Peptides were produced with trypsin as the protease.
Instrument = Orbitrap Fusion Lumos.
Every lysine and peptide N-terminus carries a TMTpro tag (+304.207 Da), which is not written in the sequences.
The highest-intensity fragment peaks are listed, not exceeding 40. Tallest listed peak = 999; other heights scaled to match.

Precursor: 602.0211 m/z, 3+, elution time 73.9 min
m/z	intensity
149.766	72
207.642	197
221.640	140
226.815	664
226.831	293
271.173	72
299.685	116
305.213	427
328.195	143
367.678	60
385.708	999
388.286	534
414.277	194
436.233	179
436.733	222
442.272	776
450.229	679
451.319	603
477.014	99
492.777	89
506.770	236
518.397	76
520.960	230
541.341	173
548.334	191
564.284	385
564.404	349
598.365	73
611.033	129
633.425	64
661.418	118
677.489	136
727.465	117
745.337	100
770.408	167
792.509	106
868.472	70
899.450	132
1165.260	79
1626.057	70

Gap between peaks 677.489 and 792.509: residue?
Measured gap 115.020 versus residue mass 115.027: a match to aspartate (D).

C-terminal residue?
Leucine or isoleucine (L/I).

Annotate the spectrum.
677.49 y3, 792.51 y4, 442.27 b1, 221.64 b1(2+), 541.34 b2, 271.17 b2(2+), 598.37 b3, 299.69 b3(2+), 328.20 b4(2+), 770.41 b5, 385.71 b5(2+), 899.45 b6, 450.23 b6(2+), 506.77 b7(2+), 564.28 b8(2+), 414.28 a1, 548.33 internal DK, 661.42 internal LDK, 305.21 intact tag

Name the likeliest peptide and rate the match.
HVGGDELDKLL
How sure: almost certain

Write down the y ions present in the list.
y3 and y4.